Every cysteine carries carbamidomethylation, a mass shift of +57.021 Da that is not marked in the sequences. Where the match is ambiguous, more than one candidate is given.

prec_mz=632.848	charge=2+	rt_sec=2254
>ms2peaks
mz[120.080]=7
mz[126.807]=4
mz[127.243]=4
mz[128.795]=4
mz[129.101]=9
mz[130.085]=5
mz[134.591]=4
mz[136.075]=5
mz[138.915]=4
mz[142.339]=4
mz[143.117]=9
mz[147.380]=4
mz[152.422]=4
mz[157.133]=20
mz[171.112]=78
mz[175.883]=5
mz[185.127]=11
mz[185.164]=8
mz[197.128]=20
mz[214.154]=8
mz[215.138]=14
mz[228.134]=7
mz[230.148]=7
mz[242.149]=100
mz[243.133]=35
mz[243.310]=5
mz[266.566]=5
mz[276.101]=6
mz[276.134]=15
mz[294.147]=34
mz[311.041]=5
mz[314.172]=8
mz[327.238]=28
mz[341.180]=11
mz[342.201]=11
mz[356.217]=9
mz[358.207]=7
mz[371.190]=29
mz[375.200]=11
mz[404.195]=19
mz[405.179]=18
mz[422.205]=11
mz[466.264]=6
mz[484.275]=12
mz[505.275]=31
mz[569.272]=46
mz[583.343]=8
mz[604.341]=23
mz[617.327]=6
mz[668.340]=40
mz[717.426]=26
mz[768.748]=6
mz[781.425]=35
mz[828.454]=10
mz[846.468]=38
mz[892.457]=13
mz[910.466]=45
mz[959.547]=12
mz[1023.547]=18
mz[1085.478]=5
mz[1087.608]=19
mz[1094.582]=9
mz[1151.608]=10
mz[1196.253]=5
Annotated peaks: 120.080: imm F; 129.101: y1-18; 130.085: y1-17; 143.117: a2; 157.133: internal-AI-28; 171.112: b2; 185.127: internal-AI; 214.154: a3; 215.138: internal-IE-28; 230.148: y2-64; 242.149: b3; 243.133: internal-IE; 276.101: internal-QM(ox); 276.134: internal-FQ; 294.147: y2; 314.172: internal-AIE; 342.201: internal-EIV; 356.217: internal-IEI; 358.207: y3-64; 371.190: internal-GAIE; 375.200: internal-VFQ; 404.195: y3-18; 405.179: y3-17; 422.205: y3; 466.264: b5-18; 484.275: b5; 505.275: y4-64; 569.272: y4; 604.341: y5-64; 668.340: y5; 717.426: y6-64; 781.425: y6; 846.468: y7-64; 892.457: y7-18; 910.466: y7; 959.547: y8-64; 1023.547: y8; 1087.608: y10-64; 1094.582: y9; 1151.608: y10
Rank 1: IGAIEIVFQM(ox)K, firm
Molecular formula: C58H97N13O16S
Monoisotopic mass: 1263.6897 Da
Cleavages seen: 9 of 10
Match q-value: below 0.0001
Protein match: OsmC family protein (Fjoh_2380, A5FHB7)
Organism: Flavobacterium johnsoniae
Residues the ladder does not order: M10-K11

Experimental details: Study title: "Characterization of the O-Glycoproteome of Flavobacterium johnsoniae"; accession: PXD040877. The sample derives from Flavobacterium johnsoniae UW101. Sample details: strain: UW101; material: soluble fraction; extract: SDS-PAGE gel bands, trypsin digest. Digested with trypsin. Mass spectrometer used: Orbitrap Fusion Lumos.